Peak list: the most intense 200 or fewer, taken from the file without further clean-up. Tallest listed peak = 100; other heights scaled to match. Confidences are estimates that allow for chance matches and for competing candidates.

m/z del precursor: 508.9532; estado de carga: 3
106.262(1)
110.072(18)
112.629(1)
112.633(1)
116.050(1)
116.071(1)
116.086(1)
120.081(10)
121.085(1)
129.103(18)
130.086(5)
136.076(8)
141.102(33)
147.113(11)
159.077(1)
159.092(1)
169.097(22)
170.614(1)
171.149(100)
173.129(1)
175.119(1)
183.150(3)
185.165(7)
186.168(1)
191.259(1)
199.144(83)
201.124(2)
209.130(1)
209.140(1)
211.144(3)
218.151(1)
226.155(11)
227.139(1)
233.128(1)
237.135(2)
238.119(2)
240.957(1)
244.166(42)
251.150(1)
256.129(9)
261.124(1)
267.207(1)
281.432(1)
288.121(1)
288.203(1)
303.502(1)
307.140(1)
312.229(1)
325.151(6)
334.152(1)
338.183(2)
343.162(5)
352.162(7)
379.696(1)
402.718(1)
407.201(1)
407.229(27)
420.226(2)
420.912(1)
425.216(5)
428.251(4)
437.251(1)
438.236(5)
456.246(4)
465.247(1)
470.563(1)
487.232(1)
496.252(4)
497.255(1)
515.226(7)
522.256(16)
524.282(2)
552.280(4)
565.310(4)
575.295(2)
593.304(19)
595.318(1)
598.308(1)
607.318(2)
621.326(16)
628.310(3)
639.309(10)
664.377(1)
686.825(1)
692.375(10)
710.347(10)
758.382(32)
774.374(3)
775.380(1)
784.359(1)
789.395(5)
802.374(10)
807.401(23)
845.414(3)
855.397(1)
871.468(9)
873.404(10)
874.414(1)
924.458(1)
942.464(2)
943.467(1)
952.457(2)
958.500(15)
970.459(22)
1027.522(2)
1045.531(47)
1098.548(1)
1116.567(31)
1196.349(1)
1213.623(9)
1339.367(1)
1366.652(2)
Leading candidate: VVIPASSLHVDYPK
Confidence: 0.99
Calculated mass: 1523.8348 Da
Mass error: +2.0 ppm
Intensity explained: 76%
Protein's organism: Schistosoma mansoni
Measured neutral mass: 1523.838 Da
Peak labels: immonium H = 110.072 | y1-H2O+ = 129.103 | y1-NH3+ = 130.086 | immonium Y = 136.076 | int(PA-CO) = 141.102 | y1+ = 147.113 | int(AS) = 159.077 | int(PA) = 169.097 | a2+ = 171.149 | int(SL-CO) = 173.129 | int(IP-CO) = 183.150 | b2+ = 199.144 | int(SL) = 201.124 | int(HV-CO) = 209.140 | int(IP) = 211.144 | y2-H2O+ = 226.155 | y2-NH3+ = 227.139 | int(YP-CO) = 233.128 | int(HV) = 237.135 | int(PAS-H2O) = 238.119 | y2+ = 244.166 | int(LH) = 251.150 | int(PAS) = 256.129 | int(YP) = 261.124 | b3+ = 312.229 | int(SLH) = 338.183 | int(PASS) = 343.162 | int(HVD) = 352.162 | y6++ = 379.696 | y3+ = 407.229 | int(SSLH) = 425.216 | int(SLHV) = 437.251 | int(PASSL) = 456.246 | int(LHVD) = 465.247 | int(HVDY) = 515.226 | y4+ = 522.256 | int(PASSLH) = 593.304 | y11-H2O++ = 598.308 | y11++ = 607.318 | y5+ = 621.326 | y6+ = 758.382 | y7+ = 871.468 | y8+ = 958.500 | y9-H2O+ = 1027.522 | y9+ = 1045.531 | y10+ = 1116.567 | y11+ = 1213.623

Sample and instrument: The material is from Schistosoma mansoni. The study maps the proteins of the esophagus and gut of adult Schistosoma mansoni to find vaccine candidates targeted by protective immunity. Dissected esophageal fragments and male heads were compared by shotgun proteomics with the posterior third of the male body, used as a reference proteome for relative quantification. Conditions of this sample: material: esophageal fragment; time: adult, 45 days after mouse infection. For digestion, trypsin was used.